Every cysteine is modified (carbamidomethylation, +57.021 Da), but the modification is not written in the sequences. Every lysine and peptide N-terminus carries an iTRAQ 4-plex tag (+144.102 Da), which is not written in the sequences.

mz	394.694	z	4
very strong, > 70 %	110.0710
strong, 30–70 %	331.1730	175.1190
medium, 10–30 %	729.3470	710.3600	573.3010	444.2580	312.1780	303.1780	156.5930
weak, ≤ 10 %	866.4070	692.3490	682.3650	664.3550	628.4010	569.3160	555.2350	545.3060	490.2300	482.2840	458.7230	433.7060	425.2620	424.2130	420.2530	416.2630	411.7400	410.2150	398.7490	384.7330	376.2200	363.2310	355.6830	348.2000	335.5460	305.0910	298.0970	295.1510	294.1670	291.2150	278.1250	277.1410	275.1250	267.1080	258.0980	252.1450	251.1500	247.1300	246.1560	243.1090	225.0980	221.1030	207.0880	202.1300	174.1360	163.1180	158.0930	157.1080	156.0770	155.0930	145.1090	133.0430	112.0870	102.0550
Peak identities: 175.1190 = y1 +R, 312.1780 = y2 +H, 156.5930 = y2++, 425.2620 = y3 +L, 482.2840 = y4 +G, 569.3160 = y5 +S, 729.3470 = y6 +C, 866.4070 = y7 +H, 433.7060 = y7++, 202.1300 = b1 +G, 331.1730 = b2 +E, 444.2580 = b3 +I, 573.3010 = b4 +E, 710.3600 = b5 +H, 355.6830 = b5++, 424.2130 = b6++ +H, 157.1080 = y1-H2O, 158.0930 = y1-NH3, 294.1670 = y2-H2O, 295.1510 = y2-NH3, 692.3490 = b5-H2O, 174.1360 = a1, 303.1780 = a2, 416.2630 = a3, 545.3060 = a4, 682.3650 = a5, 247.1300 = internal HH-CO, 251.1500 = internal LH, 267.1080 = internal EH, 275.1250 = internal HH, 298.0970 = internal HC, 305.0910 = internal CSG, 102.0550 = imm E, 110.0710 = imm H, 112.0870 = imm R-NH3, 133.0430 = imm C(cam), 145.1090 = tag ion
Sequence: GEIEHHCSGLHR, near certain
Calculated mass: 1574.7494 Da; Cleavages seen: 11 of 11; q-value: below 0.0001; Protein's organism: Mus musculus; Measured neutral mass: 1574.747 Da; Order not fixed by the main ion series: none

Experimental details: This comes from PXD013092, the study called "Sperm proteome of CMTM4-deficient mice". Species sampled: Mus musculus. Cleaved with trypsin. The mass spectrometer was Q Exactive.